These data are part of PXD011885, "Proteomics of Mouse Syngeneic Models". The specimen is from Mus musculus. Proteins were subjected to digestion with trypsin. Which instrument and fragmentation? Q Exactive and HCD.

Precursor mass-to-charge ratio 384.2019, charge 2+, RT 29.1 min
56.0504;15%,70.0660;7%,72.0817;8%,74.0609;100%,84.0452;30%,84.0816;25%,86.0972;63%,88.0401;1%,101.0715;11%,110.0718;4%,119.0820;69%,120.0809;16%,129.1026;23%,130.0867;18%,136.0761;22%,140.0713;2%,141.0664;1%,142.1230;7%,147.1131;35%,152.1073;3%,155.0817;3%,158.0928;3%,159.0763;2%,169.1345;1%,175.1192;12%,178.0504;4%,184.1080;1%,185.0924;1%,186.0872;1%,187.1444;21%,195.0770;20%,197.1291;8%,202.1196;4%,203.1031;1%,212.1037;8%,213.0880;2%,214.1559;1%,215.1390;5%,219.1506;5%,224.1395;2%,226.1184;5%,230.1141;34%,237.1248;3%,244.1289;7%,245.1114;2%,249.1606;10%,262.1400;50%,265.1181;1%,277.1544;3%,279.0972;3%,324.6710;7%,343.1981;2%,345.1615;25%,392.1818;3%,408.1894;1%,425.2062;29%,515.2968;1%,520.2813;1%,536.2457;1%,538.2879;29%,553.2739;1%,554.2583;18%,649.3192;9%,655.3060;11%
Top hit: SAAIYDK, outside chance, 35%; else SAAIDYK, outside chance, 35%
Measured neutral mass: 766.389 Da
What each peak is, assuming the first: {"86.0972": "L/I immonium", "262.1400": "y2", "147.1131": "y1", "230.1141": "b3", "425.2062": "y3", "538.2879": "y4", "84.0816": "K-NH3 immonium", "129.1026": "y1-H2O", "136.0761": "Y immonium", "130.0867": "y1-NH3", "212.1037": "b3-H2O", "244.1289": "y2-H2O", "202.1196": "a3", "392.1818": "internal IYD", "343.1981": "b4", "245.1114": "y2-NH3", "159.0763": "b2", "520.2813": "y4-H2O", "88.0401": "D immonium", "141.0664": "b2-H2O"}